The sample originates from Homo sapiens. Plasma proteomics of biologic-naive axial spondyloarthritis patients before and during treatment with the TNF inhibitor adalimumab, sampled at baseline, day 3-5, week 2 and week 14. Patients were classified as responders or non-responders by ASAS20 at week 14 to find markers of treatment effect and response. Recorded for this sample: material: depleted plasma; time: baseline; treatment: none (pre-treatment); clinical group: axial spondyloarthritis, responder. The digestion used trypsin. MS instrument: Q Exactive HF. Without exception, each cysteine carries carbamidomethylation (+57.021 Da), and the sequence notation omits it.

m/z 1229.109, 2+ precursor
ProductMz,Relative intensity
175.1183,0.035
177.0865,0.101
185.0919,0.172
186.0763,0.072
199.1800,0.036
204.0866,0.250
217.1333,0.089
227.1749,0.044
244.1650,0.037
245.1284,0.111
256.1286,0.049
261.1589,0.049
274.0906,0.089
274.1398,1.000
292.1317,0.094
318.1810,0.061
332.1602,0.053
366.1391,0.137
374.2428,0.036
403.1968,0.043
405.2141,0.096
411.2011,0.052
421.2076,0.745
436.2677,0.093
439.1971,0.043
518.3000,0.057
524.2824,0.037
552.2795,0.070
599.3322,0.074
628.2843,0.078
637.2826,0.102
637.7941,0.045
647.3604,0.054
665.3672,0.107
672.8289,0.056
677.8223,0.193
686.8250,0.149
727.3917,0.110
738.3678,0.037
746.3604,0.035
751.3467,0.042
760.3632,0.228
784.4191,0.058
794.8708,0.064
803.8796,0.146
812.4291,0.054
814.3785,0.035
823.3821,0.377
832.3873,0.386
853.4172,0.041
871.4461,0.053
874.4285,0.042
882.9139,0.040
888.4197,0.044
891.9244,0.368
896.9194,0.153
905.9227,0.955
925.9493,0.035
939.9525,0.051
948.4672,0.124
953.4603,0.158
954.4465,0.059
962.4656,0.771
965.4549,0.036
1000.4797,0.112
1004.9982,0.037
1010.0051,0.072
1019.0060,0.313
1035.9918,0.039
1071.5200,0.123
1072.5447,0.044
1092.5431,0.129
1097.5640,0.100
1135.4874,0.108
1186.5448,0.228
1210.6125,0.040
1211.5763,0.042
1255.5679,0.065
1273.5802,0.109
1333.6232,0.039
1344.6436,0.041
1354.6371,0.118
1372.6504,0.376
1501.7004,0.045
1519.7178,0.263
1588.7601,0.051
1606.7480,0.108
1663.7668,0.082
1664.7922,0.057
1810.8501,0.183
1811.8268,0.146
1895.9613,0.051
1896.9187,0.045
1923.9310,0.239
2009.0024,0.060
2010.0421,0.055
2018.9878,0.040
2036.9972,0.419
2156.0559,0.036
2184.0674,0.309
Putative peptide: KGHIYQGSEADSVFSGFLIFPSA
Estimated confidence: 0.99
Mods: none
Chemical formula: C114H165N27O34
Calculated monoisotopic mass: 2456.2012 Da
Share of listed intensity explained: 77%
Bonds covered: 18 of 22
Protein's organism: Homo sapiens
Observed mass: 2456.203 Da
Order taken from the database: K1-I4, S22-A23
Fragment assignments: [(274.1398, "y3"), (905.9227, "b17++"), (962.4656, "b18++"), (421.2076, "y4"), (2036.9972, "b19"), (832.3873, "b16++"), (823.3821, "b16-H2O++"), (1372.6504, "b13"), (1019.0060, "b19++"), (2184.0674, "b20"), (1519.7178, "b14"), (1923.9310, "b18"), (1186.5448, "b11"), (760.3632, "b14++"), (677.8223, "b13-H2O++"), (1810.8501, "b17"), (185.0919, "int PS"), (953.4603, "b18-H2O++"), (896.9194, "b17-H2O++"), (686.8250, "b13++"), (803.8796, "b15++"), (1092.5431, "b20++"), (1071.5200, "b10"), (1354.6371, "b13-H2O"), (1000.4797, "b9"), (245.1284, "int FP"), (727.3917, "b6"), (1273.5802, "b12"), (1606.7480, "b15"), (177.0865, "y2"), (405.2141, "int IYQ"), (292.1317, "int YQ"), (436.2677, "b4"), (217.1333, "int FP-CO"), (1663.7668, "b16"), (628.2843, "b12-H2O++"), (599.3322, "b5"), (1010.0051, "b19-H2O++"), (1255.5679, "b12-H2O"), (794.8708, "b15-H2O++"), (318.1810, "int GFL"), (2009.0024, "a19"), (784.4191, "b7"), (332.1602, "int FPS"), (871.4461, "b8"), (261.1589, "int FL"), (256.1286, "y3-H2O"), (1501.7004, "b14-H2O"), (227.1749, "int LI"), (439.1971, "int FSGF"), (403.1968, "y4-H2O"), (751.3467, "b14-H2O++"), (2018.9878, "b19-H2O"), (374.2428, "int FLI"), (199.1800, "int LI-CO")]